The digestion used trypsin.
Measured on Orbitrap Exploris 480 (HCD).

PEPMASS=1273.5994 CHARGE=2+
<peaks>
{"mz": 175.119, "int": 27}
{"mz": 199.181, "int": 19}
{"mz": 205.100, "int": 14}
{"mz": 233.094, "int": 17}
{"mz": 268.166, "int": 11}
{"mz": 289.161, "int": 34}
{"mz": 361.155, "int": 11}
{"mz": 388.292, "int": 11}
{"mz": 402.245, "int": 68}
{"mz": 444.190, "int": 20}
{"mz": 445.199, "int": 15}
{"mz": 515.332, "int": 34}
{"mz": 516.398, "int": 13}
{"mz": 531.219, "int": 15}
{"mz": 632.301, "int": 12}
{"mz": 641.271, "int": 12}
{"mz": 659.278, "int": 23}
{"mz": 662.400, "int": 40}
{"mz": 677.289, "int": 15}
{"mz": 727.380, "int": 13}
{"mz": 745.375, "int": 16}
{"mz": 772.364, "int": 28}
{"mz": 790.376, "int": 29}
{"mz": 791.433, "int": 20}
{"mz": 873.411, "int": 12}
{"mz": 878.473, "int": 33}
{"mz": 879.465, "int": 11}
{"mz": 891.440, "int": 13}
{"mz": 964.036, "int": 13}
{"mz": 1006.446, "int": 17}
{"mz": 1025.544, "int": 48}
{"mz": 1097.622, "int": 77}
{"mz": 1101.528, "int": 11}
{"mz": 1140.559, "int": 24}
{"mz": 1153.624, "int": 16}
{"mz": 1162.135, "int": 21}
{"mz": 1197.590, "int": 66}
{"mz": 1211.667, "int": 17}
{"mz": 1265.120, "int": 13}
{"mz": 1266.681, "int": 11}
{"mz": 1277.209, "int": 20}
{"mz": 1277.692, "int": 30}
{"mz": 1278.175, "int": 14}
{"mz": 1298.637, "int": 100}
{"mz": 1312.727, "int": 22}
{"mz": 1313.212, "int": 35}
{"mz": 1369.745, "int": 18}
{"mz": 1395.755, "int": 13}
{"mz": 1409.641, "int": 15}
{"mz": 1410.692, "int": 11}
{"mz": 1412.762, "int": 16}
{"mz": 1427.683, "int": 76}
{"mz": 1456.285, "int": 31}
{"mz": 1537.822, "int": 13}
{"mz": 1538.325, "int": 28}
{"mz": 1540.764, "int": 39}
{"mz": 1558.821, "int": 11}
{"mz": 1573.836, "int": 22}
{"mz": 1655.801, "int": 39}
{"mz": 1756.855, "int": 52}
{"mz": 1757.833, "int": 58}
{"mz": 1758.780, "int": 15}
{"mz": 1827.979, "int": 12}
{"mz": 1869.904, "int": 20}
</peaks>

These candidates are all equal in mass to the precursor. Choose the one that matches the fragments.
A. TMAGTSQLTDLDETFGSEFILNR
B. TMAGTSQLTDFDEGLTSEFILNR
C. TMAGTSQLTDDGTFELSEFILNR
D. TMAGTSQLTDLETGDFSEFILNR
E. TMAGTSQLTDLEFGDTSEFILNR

TMAGTSQLTDLETGDFSEFILNR (D).

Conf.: 0.90
Peak labels: y11 1298.637, y12 1427.683, y3 402.245, y10 1197.590, y15 1756.855, y8 1025.544, y5 662.400, y13 1540.764, y14 1655.801, y4 515.332, y2 289.161, y7 878.473, b8 790.376, b8-H2O 772.364, y1 175.119, y9 1140.559, b7-H2O 659.278, y6 791.433, b5-H2O 444.190, y16 1869.904, b2 233.094, b10 1006.446, b6-H2O 531.219, b7 677.289, a2 205.100, b9 891.440, b9-H2O 873.411, b11-H2O 1101.528, b4 361.155